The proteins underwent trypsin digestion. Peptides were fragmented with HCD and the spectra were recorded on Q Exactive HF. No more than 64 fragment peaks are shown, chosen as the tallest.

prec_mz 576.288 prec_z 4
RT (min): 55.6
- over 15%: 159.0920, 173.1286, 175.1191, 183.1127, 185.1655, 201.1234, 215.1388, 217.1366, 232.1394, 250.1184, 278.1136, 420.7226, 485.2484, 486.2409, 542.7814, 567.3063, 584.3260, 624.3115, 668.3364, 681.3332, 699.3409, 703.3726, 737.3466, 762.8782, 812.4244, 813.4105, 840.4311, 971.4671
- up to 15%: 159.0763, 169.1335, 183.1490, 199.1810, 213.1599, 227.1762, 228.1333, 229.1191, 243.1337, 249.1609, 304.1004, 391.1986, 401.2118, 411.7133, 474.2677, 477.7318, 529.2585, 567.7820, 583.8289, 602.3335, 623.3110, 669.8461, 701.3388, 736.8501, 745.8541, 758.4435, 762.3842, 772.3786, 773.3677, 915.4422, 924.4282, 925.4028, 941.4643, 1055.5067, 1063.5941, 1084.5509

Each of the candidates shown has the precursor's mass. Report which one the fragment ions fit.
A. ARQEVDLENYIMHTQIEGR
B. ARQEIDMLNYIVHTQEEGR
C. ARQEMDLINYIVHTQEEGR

ARQEVDLENYIMHTQIEGR, candidate A. Match counts for b and y ions: 20 for A, 4 for B and 4 for C.

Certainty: 99%
Fragment ions:
175.1191	y1
201.1234	internal-EV-CO
215.1388	internal-LE-CO
229.1191	internal-EV
232.1394	y2
243.1337	internal-LE
250.1184	internal-NY-CO
278.1136	internal-NY
391.1986	internal-NYI
411.7133	y7-H2O++
420.7226	y7++
474.2677	y4
477.7318	y8-NH3++
485.2484	b4
486.2409	y8++
542.7814	y9++
584.3260	b5
602.3335	y5
624.3115	y10++
681.3332	y11++
699.3409	b6
703.3726	y6
736.8501	y12-H2O++
737.3466	y12-NH3++
745.8541	y12++
812.4244	b7
840.4311	y7
924.4282	b8-NH3
941.4643	b8
971.4671	y8
1055.5067	b9
1084.5509	y9